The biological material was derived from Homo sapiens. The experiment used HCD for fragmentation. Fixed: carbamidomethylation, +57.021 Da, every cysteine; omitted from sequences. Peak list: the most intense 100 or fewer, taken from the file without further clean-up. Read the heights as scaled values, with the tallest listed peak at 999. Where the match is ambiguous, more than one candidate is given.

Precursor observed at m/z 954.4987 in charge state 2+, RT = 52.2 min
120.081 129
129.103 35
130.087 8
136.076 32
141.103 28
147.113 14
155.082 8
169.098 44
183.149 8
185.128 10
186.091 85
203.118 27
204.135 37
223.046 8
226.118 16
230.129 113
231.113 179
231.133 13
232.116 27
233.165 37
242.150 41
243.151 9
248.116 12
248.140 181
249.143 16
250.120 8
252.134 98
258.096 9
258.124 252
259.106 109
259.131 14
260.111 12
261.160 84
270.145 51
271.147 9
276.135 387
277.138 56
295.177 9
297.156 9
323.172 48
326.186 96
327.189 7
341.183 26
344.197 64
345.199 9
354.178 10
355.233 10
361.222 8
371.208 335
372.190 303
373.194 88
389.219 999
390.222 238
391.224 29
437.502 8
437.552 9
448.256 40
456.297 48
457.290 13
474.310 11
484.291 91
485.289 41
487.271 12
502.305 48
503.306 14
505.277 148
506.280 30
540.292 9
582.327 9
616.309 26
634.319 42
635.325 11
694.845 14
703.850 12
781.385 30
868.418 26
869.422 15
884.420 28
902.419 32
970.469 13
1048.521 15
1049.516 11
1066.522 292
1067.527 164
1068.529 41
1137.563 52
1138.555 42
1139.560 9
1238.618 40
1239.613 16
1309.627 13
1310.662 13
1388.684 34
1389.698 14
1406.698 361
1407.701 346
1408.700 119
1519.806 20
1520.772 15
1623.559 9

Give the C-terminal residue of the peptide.
K = lysine.

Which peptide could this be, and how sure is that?
QFLLPATAPTSFEGPFGK 0.99

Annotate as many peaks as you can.
389.219 [b3]; 276.135 [b2]; 1406.698 [y14]; 1407.701 [y14 13C]; 371.208 [b3-H2O]; 372.190 [b3-NH3]; 1066.522 [y10]; 258.124 [b2-H2O]; 390.222 [b3 13C]; 248.140 [a2]; 1067.527 [y10 13C]; 505.277 [y5]; 120.081 [F immonium]; 1408.700 [y14 13C2]; 259.106 [b2-NH3]; 252.134 [internal-PAT-H2O]; 484.291 [b4-H2O]; 373.194 [b3-NH3 13C]; 261.160 [internal-FL]; 277.138 [b2 13C]; 1137.563 [y11]; 270.145 [internal-PAT]; 502.305 [b4]; 169.098 [internal-PA]; 634.319 [y6]; 1068.529 [y10 13C2]; 1238.618 [y12]; 448.256 [y4]; 233.165 [internal-FL-CO]; 204.135 [y2]; 129.103 [y1-H2O]; 1388.684 [y14-H2O]; 506.280 [y5 13C]; 781.385 [y7]; 391.224 [b3 13C2]; 141.103 [internal-PA-CO]; 616.309 [y6-H2O]; 868.418 [y8]; 341.183 [internal-PATA]; 1239.613 [y12 13C]; 249.143 [a2 13C]; 1048.521 [y10-H2O]; 869.422 [y8 13C]; 147.113 [y1]; 1389.698 [y14-H2O 13C]; 503.306 [b4 13C]; 694.845 [y14-H2O++]; 703.850 [y14++]; 260.111 [b2-NH3 13C]; 1049.516 [y10-H2O 13C]; 635.325 [y6 13C]; 474.310 [a4]; 582.327 [b5-NH3]; 271.147 [internal-PAT 13C]; 130.087 [y1-NH3]; 361.222 [a3]; 155.082 [internal-GP]